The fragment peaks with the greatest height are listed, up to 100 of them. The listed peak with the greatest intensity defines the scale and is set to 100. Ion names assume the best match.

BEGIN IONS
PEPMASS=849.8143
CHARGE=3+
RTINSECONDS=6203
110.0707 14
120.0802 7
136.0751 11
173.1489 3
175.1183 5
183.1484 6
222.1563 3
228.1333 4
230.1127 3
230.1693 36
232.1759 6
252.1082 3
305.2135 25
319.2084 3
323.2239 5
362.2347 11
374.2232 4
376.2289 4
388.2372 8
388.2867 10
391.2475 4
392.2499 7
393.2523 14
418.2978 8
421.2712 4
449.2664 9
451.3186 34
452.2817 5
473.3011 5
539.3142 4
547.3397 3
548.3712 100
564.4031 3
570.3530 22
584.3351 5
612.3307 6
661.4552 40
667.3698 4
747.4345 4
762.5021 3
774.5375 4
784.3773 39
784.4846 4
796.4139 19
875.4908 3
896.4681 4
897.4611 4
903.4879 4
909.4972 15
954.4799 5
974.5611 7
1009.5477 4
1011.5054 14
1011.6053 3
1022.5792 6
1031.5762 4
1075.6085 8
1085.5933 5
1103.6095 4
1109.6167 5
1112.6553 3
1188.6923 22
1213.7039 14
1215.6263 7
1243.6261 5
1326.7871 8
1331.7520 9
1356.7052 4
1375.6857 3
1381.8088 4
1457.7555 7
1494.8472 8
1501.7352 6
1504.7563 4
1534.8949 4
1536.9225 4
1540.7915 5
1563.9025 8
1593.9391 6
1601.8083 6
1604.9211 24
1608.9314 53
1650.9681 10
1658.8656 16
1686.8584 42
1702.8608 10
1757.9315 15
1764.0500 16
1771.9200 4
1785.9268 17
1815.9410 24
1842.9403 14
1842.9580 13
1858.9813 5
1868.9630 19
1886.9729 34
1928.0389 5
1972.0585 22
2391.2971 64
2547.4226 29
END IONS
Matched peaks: nothing assigned
Best hit: none found
Precursor neutral mass: 2546.421 Da

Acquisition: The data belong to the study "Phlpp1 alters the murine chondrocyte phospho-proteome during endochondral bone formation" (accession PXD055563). Taxonomy: Mus musculus. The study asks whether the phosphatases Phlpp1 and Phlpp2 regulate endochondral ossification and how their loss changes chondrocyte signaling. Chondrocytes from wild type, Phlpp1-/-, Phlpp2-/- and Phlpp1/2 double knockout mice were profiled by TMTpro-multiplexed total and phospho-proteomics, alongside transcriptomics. The sample: material: chondrocytes; extract: total protein (unenriched); fraction: 11. The digestion used trypsin. Data acquired on Orbitrap Fusion Lumos.